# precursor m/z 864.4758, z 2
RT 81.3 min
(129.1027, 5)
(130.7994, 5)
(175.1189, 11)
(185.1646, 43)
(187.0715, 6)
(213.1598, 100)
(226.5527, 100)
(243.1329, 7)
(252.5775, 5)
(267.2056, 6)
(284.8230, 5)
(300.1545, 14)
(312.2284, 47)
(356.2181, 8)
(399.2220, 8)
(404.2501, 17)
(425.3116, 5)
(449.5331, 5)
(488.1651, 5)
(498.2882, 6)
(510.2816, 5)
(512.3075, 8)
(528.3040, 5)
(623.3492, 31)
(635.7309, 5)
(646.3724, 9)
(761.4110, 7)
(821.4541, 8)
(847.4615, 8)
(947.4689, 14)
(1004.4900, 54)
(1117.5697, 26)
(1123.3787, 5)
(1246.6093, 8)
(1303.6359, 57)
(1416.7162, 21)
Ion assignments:
mz,ion
404.2501,y4
646.3724,y6 +EI
761.4110,y7 +D
947.4689,y9 +GE
1004.4900,y10 +G
1117.5697,y11 +I
1246.6093,y12 +E
1303.6359,y13 +G
1416.7162,y14 +I
213.1598,b2 +VL
312.2284,b3 +V
425.3116,b4 +I
129.1027,y1-H2O
185.1646,a2
187.0715,int(GE)
243.1329,int(EI)
300.1545,int(IGE)
399.2220,int(VIGE)
Leading candidate: VLVIGEIGGEDEISGIK 0.99
Molecular formula: C76H130N18O27
Calculated mass: 1726.9353 Da
Explained intensity: 66%
Bond coverage: 10 of 16
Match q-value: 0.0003
Observed mass: 1726.937 Da

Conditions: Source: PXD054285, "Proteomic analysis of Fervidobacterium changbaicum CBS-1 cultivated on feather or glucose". Sample species: Fervidobacterium changbaicum. The sample: strain: CBS-1; genome: CP026721. Protease used: trypsin. The instrument used was Orbitrap Exploris 480.